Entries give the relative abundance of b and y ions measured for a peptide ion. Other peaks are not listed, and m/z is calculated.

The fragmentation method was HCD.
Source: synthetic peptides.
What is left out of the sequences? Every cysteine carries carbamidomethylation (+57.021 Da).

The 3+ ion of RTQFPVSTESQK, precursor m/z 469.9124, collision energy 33
147.1128	50	y1
267.1452	30	b4^2+
275.1714	40	y2
315.6715	50	b5^2+
362.2034	110	y3
386.2146	529	b3
438.2271	50	y8^2+
491.2460	70	y4
533.2831	999	b4
592.2937	110	y5
679.3257	509	y6
729.4042	60	b6
778.3941	120	y7
875.4469	100	y8

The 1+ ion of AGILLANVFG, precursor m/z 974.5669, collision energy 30
223.1077	80	y2
242.1499	669	b3
322.1761	30	y3
355.2340	999	b4
468.3181	410	b5
539.3552	340	b6
653.3981	230	b7
752.4665	460	b8

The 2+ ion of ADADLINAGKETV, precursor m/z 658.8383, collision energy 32
118.0863	160	y1
187.0713	799	b2
219.1339	290	y2
258.1085	360	b3
348.1765	50	y3
373.1354	999	b4
476.2715	190	y4
486.2195	899	b5
533.2930	539	y5
599.3035	160	b6
600.2988	40	b12^2+
604.3301	380	y6
713.3464	40	b7
718.3730	989	y7
784.3835	90	b8
831.4570	639	y8
944.5411	170	y9
1059.5681	130	y10
1098.5426	190	b11
1130.6052	80	y11
1199.5902	40	b12
1245.6321	20	y12

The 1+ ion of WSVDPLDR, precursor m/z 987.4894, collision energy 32
175.1190	220	y1
290.1459	20	y2
488.2140	20	b4
500.2827	999	y4

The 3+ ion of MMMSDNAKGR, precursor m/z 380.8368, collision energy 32
175.1190	110	y1
216.1399	20	y4^2+
232.1404	240	y2
263.0883	120	b2
273.1613	140	y5^2+
330.6748	110	y6^2+
360.2354	230	y3
374.1908	410	y7^2+
431.2725	240	y4
439.7111	200	y8^2+
505.2313	30	y9^2+
545.3154	450	y5
660.3423	300	y6
747.3744	999	y7
878.4149	190	y8

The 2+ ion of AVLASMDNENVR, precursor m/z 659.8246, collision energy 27
171.1128	380	b2
175.1190	60	y1
274.1874	30	y2
284.1969	519	b3
355.2340	170	b4
388.2303	50	y3
439.1953	30	y7^2+
442.2660	50	b5
482.7113	90	y8^2+
517.2729	50	y4
518.2299	70	y9^2+
573.3065	10	b6
574.7719	260	y10^2+
624.3061	20	y11^2+
631.3158	150	y5
746.3428	360	y6
877.3832	330	y7
964.4153	999	y8
1035.4524	679	y9
1148.5365	280	y10

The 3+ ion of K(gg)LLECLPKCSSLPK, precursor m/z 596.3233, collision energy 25
147.1128	40	y1
244.1656	300	y2
356.2292	120	b2
458.7497	120	y8^2+
469.3133	80	b3
595.3070	160	y10^2+
598.3559	60	b4
659.8283	160	y11^2+
691.3444	40	y6
715.8602	30	b11^2+
716.3704	999	y12^2+
758.3865	120	b5
772.4022	210	b12^2+
772.9124	390	y13^2+
819.4393	40	y7
871.4706	120	b6
916.4921	160	y8

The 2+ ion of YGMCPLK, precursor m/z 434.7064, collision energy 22
147.1128	140	y1
221.0921	220	b2
324.6640	60	y5^2+
352.1326	30	b3
357.2496	170	y3
512.1632	40	b4
517.2803	200	y4
648.3207	380	y5
705.3422	999	y6
722.3000	60	b6